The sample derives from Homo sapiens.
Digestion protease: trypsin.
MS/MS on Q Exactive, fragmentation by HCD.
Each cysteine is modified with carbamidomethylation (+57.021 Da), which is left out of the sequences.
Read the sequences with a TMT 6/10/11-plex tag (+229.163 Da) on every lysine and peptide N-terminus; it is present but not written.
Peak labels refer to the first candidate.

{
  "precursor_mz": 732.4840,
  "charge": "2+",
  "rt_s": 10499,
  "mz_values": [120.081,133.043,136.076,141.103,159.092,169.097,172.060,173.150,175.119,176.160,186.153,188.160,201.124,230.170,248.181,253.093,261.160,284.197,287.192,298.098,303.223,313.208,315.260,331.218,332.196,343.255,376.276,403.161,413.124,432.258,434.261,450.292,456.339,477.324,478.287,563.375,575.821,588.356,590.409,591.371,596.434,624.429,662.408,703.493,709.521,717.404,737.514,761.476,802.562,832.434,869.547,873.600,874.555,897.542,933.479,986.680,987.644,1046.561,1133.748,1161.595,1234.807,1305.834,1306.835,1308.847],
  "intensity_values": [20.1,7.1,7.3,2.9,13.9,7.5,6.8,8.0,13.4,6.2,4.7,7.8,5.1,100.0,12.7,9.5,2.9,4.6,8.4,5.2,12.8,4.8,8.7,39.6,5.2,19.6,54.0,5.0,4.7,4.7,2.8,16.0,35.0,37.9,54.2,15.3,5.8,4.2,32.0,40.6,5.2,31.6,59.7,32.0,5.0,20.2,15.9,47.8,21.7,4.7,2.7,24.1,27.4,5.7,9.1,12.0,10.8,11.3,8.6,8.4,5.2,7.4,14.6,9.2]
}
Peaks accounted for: 376.276: y1 | 477.324: y2 | 590.409: y3 | 703.493: y4 | 802.562: y5 | 873.600: y6 | 986.680: y7 | 1133.748: y8 | 331.218: b1 | 478.287: b2 | 591.371: b3 | 662.408: b4 | 761.476: b5 | 874.555: b6 | 987.644: b7 | 303.223: a1 | 450.292: a2 | 563.375: a3 | 261.160: int. FI | 284.197: int. IAV | 332.196: int. FIA | 120.081: F immonium | 230.170: tag ion
ID: TFIAVLLTK
Match probability: 0.99
Other candidates: n/a
Chemical formula: C65[13C]8H124N12[15N]2O16
Backbone bonds with an ion: 8 of 8
From protein: Endoribonuclease Dicer (DICER1, Q9UPY3)
Taxon: Homo sapiens
Order not shown by the fragments: none
Probably co-isolated: ILPALCHDITDWVVGTR, charge 3, m/z 732.40; its peaks: 175.119: y1 | 432.258: y4 | 456.339: b2 | 624.429: b4 | 717.404: y6 | 737.514: b5 | 832.434: y7 | 897.542: b6 | 933.479: y8 | 1046.561: y9 | 1161.595: y10